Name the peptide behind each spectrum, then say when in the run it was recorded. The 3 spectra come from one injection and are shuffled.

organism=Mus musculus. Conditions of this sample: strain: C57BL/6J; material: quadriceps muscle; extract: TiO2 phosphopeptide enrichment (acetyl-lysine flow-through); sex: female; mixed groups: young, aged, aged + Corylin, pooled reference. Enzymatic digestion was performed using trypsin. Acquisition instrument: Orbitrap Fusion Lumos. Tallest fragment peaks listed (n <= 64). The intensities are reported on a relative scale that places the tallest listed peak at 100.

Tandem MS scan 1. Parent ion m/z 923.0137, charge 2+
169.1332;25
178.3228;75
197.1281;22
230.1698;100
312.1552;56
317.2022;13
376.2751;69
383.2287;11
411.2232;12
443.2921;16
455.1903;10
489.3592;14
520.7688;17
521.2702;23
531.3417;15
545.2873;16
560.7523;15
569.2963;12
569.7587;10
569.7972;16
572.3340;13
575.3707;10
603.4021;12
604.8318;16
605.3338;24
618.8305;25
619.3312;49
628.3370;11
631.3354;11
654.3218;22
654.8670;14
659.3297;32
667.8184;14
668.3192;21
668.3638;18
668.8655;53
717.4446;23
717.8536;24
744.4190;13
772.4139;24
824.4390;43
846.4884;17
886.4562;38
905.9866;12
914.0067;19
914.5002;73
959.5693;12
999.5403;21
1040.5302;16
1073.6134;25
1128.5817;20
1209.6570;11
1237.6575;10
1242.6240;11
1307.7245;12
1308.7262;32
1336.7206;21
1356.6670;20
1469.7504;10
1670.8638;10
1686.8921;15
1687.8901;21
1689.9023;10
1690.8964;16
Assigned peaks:
intact tag	230.1698
precursor-NH3²⁺	914.5002
y1	376.2751
b6	886.4562
b4	659.3297
y7	1073.6134
b5	772.4139
y4	717.4446
b7	999.5403
b8	1128.5817
b10	1356.6670
precursor-H2O²⁺	914.0067
y5	846.4884
b3	545.2873
y2	489.3592
a5	744.4190
b1	317.2022
y3	603.4021
y6	959.5693
b9	1242.6240
a4	631.3354
b11	1469.7504
Peptide: (+229.16)-SNNNLNLENNIK(+229.16), 99%
Elution time: 45.4 minutes

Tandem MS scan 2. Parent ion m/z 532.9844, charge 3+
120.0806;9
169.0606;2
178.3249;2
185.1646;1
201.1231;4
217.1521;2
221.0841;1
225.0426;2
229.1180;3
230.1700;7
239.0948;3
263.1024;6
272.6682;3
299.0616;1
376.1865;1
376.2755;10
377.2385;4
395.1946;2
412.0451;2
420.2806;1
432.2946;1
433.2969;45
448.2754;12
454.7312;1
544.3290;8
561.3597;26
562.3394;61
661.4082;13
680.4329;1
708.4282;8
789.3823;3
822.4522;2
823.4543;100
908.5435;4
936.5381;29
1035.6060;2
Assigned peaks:
b5	823.4543
y3	562.3394
y2	433.2969
b6	936.5381
b3	561.3597
y4	661.4082
b2	448.2754
y1	376.2755
immonium F	120.0806
y3-H2O	544.3290
b4	708.4282
intact tag	230.1700
int(FD)	263.1024
int(DL-CO)	201.1231
b1	377.2385
a6	908.5435
int(DL)	229.1180
y3-H2O²⁺	272.6682
b7	1035.6060
y2²⁺	217.1521
int(LFD)	376.1865
a2	420.2806
a4	680.4329
Peptide: (+229.16)-FALFDLVEGK(+229.16), 99%
Elution time: 82.0 minutes

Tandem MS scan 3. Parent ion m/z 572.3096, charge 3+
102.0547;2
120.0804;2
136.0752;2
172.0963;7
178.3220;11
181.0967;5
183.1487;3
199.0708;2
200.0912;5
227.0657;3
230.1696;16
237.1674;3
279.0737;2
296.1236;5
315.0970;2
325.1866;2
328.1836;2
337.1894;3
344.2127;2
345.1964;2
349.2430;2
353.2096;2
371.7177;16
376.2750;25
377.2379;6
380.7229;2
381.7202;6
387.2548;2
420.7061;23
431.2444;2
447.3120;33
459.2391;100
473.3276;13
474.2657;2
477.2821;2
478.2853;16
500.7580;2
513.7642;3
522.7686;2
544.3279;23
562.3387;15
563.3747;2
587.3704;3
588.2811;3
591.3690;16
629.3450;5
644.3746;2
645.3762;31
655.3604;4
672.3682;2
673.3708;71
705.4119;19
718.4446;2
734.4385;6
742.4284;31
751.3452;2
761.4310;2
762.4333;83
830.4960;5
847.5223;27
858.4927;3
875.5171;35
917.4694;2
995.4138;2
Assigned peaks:
b5	762.4333
b6	875.5171
y2	447.3120
y5-H3PO4	742.4284
y4-H3PO4	645.3762
a6	847.5223
y1	376.2750
y3-H2O	544.3279
y5²⁺	420.7061
b4	705.4119
b3	591.3690
b2	478.2853
y5-H3PO4²⁺	371.7177
intact tag	230.1696
y3	562.3387
b1	377.2379
a5	734.4385
b6-NH3	858.4927
int(PT(+79.97))	279.0737
a3	563.3747
immonium F	120.0804
a1	349.2430
Peptide: (+229.16)-FTINGLPT(+79.97)DAK(+229.16), 99%
Elution time: 62.0 minutes